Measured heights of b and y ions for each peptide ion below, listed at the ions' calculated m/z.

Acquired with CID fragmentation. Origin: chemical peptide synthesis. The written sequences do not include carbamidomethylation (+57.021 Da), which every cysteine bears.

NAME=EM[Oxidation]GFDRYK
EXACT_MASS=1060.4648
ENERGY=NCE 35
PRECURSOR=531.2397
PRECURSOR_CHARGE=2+
277.085=6.7 "b2"
291.156=0.1 "y4 2+"
310.176=9.0 "y2"
334.107=1.7 "b3"
364.690=1.6 "y5 2+"
376.655=0.9 "b6 2+"
393.201=16.4 "y6 2+"
458.187=3.8 "b7 2+"
466.277=68.4 "y3"
466.718=100.0 "y7 2+"
581.304=23.7 "y4"
596.202=11.9 "b5"
728.373=7.5 "y5"
752.303=6.1 "b6"
785.394=63.2 "y6"
915.367=21.2 "b7"
932.429=1.0 "y7"

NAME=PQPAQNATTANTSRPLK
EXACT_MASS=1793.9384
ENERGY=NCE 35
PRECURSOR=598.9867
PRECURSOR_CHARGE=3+
226.119=8.3 "b2"
257.179=0.1 "y4 2+"
260.197=0.1 "y2"
323.171=0.1 "b3"
351.219=0.5 "y6 2+"
357.250=0.6 "y3"
394.208=0.2 "b4"
408.240=0.3 "y7 2+"
494.283=0.6 "y9 2+"
513.351=0.4 "y4"
522.267=0.4 "b5"
544.807=0.3 "y10 2+"
600.383=0.1 "y5"
636.310=0.2 "b6"
637.347=0.6 "y12 2+"
701.376=2.2 "y13 2+"
701.430=2.2 "y6"
707.347=0.2 "b7"
719.855=0.6 "b14 2+"
736.894=0.8 "y14 2+"
768.382=0.4 "b15 2+"
785.421=100.0 "y15 2+"
808.395=0.2 "b8"
815.473=0.9 "y7"
824.924=1.0 "b16 2+"
849.450=1.0 "y16 2+"
886.510=0.3 "y8"
909.442=0.2 "b9"
980.480=0.1 "b10"
987.558=0.2 "y9"
1088.606=0.2 "y10"
1094.522=0.1 "b11"
1159.643=0.1 "y11"
1195.570=0.1 "b12"
1273.686=0.1 "y12"
1401.745=0.1 "y13"

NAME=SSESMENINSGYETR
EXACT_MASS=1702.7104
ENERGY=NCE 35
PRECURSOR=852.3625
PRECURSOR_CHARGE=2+
276.167=6.7 "y2"
304.114=1.0 "b3"
391.146=1.8 "b4"
405.209=15.8 "y3"
413.688=0.1 "y7 2+"
470.230=0.4 "y8 2+"
522.186=3.4 "b5"
527.252=0.1 "y9 2+"
568.273=9.2 "y4"
591.773=0.7 "y10 2+"
625.294=26.6 "y5"
651.229=5.7 "b6"
657.293=1.5 "y11 2+"
700.809=4.3 "y12 2+"
712.326=37.8 "y6"
765.272=13.5 "b7"
765.330=13.5 "y13 2+"
826.369=100.0 "y7"
878.356=27.4 "b8"
939.453=23.2 "y8"
992.399=8.8 "b9"
1053.496=41.7 "y9"
1079.431=8.6 "b10"
1136.452=2.7 "b11"
1182.539=33.7 "y10"
1299.516=9.3 "b12"
1313.579=8.2 "y11"
1400.611=7.3 "y12"
1428.558=5.7 "b13"
1529.606=3.1 "b14"
1529.654=3.1 "y13"
1616.686=0.1 "y14"

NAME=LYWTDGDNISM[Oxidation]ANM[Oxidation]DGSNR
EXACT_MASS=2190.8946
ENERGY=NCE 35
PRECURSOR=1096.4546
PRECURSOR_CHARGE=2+
376.194=3.7 "y3"
433.215=22.7 "y4"
463.234=4.9 "b3"
514.200=0.3 "y9 2+"
548.242=9.4 "y5"
564.282=5.7 "b4"
614.258=0.4 "y11 2+"
671.280=0.2 "y12 2+"
679.309=9.6 "b5"
695.278=11.1 "y6"
736.330=2.1 "b6"
757.304=4.8 "y14 2+"
809.321=39.6 "y7"
814.817=2.9 "y15 2+"
851.357=16.4 "b7"
865.341=9.8 "y16 2+"
880.358=39.3 "y8"
958.381=66.4 "y17 2+"
965.400=8.5 "b8"
1027.393=20.5 "y9"
1039.913=1.9 "y18 2+"
1078.484=75.8 "b9"
1114.425=100.0 "y10"
1165.516=7.3 "b10"
1227.509=15.8 "y11"
1312.551=9.9 "b11"
1341.552=23.3 "y12"
1383.589=8.7 "b12"
1456.579=3.4 "y13"
1497.631=6.8 "b13"
1513.601=32.6 "y14"
1628.628=7.9 "y15"
1644.667=3.5 "b14"
1729.675=8.1 "y16"
1759.694=6.7 "b15"
1816.715=0.8 "b16"
1903.747=1.0 "b17"
1915.755=0.5 "y17"

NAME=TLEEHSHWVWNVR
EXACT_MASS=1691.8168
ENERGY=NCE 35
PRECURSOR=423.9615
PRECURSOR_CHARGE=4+
175.119=1.7 "y1"
194.619=0.5 "y3 2+"
215.139=11.5 "b2"
274.187=5.6 "y2"
287.658=4.7 "y4 2+"
305.645=0.9 "b5 2+"
337.193=2.0 "y5 2+"
340.823=5.3 "b8 3+"
344.182=1.3 "b3"
349.161=0.8 "b6 2+"
361.854=0.6 "y8 3+"
373.845=14.2 "b9 3+"
388.230=23.8 "y3"
407.541=5.5 "y9 3+"
417.691=5.7 "b7 2+"
430.232=5.8 "y6 2+"
435.872=8.7 "b10 3+"
450.555=6.4 "y10 3+"
473.224=1.4 "b4"
493.569=100.0 "y11 3+"
498.762=0.6 "y7 2+"
506.909=0.1 "b12 3+"
510.730=28.2 "b8 2+"
531.264=91.8 "y12 3+"
542.278=5.9 "y8 2+"
560.265=13.8 "b9 2+"
574.310=45.9 "y4"
610.283=0.1 "b5"
610.807=3.3 "y9 2+"
653.304=1.6 "b10 2+"
673.378=3.6 "y5"
675.329=3.1 "y10 2+"
697.315=0.1 "b6"
710.326=1.8 "b11 2+"
739.850=0.4 "y11 2+"
834.374=1.4 "b7"
859.457=0.8 "y6"
1083.548=0.1 "y8"
1119.522=0.1 "b9"

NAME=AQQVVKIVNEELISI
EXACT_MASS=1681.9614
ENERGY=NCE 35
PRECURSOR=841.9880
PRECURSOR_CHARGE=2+
328.162=1.8 "b3"
332.218=3.4 "y3"
384.242=0.5 "b7 2+"
427.230=4.9 "b4"
445.302=1.8 "y4"
526.298=16.6 "b5"
555.319=3.4 "b10 2+"
574.345=3.0 "y5"
579.342=1.6 "y10 2+"
619.841=24.1 "b11 2+"
654.393=16.7 "b6"
676.383=100.0 "b12 2+"
703.387=3.4 "y6"
732.925=77.9 "b13 2+"
742.440=2.5 "y13 2+"
767.477=45.9 "b7"
776.441=45.3 "b14 2+"
806.469=2.8 "y14 2+"
817.430=14.7 "y7"
866.546=30.9 "b8"
916.499=3.0 "y8"
980.589=7.5 "b9"
1029.583=2.7 "y9"
1109.631=11.5 "b10"
1157.678=4.1 "y10"
1238.674=10.8 "b11"
1256.746=2.2 "y11"
1351.758=22.4 "b12"
1355.814=1.3 "y12"
1464.842=4.4 "b13"
1483.873=0.8 "y13"
1551.874=0.1 "b14"

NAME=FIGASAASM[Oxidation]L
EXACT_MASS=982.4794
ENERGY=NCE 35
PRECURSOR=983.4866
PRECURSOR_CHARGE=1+
279.137=2.0 "y2"
318.181=2.4 "b3"
366.169=18.9 "y3"
389.218=4.6 "b4"
437.206=16.5 "y4"
476.250=5.8 "b5"
508.244=30.6 "y5"
547.287=33.5 "b6"
595.276=49.4 "y6"
618.325=61.6 "b7"
666.313=14.1 "y7"
705.357=62.8 "b8"
723.334=100.0 "y8"
836.418=5.8 "y9"
852.392=80.0 "b9"

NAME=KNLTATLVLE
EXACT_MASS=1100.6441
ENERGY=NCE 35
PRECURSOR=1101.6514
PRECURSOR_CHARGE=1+
356.229=1.2 "b3"
360.213=0.1 "y3"
457.277=1.5 "b4"
473.297=0.2 "y4"
528.314=5.6 "b5"
574.345=0.3 "y5"
629.362=6.0 "b6"
645.382=0.4 "y6"
742.446=26.4 "b7"
746.429=0.7 "y7"
841.514=98.1 "b8"
859.513=0.9 "y8"
954.598=100.0 "b9"
973.556=1.1 "y9"